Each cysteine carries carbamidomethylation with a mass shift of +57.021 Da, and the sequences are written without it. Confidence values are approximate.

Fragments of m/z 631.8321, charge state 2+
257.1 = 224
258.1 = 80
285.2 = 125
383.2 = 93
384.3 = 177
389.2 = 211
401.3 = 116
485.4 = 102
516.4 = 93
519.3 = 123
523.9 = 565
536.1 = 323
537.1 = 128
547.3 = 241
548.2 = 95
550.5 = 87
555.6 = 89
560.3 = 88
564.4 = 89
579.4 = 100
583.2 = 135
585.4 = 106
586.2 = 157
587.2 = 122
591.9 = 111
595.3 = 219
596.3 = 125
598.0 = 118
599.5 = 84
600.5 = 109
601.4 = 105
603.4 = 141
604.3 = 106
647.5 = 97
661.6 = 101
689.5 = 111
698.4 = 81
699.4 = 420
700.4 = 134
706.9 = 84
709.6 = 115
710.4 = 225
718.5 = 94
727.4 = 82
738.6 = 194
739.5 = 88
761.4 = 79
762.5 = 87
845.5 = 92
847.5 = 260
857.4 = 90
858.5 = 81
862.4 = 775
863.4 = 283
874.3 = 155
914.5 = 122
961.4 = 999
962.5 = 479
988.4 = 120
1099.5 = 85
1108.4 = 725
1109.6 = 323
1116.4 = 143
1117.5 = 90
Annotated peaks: y8 961.4 | y7 862.4 | y9 1108.4 | y8 isotope 962.5 | y6 699.4 | y9 isotope 1109.6 | y5 536.1 | y7 isotope 863.4 | b4-NH3 547.3 | y2-H2O 257.1 | y4 389.2 | b3-NH3 384.3 | b6 874.3 | b9 1116.4 | y6 isotope 700.4 | y5 isotope 537.1 | b2-NH3 285.2 | b7-NH3 914.5 | b8 988.4 | b3 401.3 | b4-NH3 isotope 548.2 | b3-H2O 383.2 | b6-NH3 857.4 | b9 isotope 1117.5 | b4 564.4 | b9-NH3 1099.5 | b5 727.4
Sequence: (+26)-KFVYYFGGQK
P(correct): 90%
Calculated mass: 1261.6495 Da
Cleavages seen: 8 of 9
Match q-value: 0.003
Protein match: pyruvate, phosphate dikinase (TCDM_00696, V5BBD4)
Order taken from the database: none

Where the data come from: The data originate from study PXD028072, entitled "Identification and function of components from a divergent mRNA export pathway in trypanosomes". The sample analysed here came from Trypanosoma cruzi Dm28c. Conditions of this sample: strain: Dm28c; treatment: pull-down bait TcSub2. Digestion of the proteins employed trypsin. The instrument used was LTQ Orbitrap XL ETD. Fragments were measured at unit resolution, so match them within 0.5 m/z.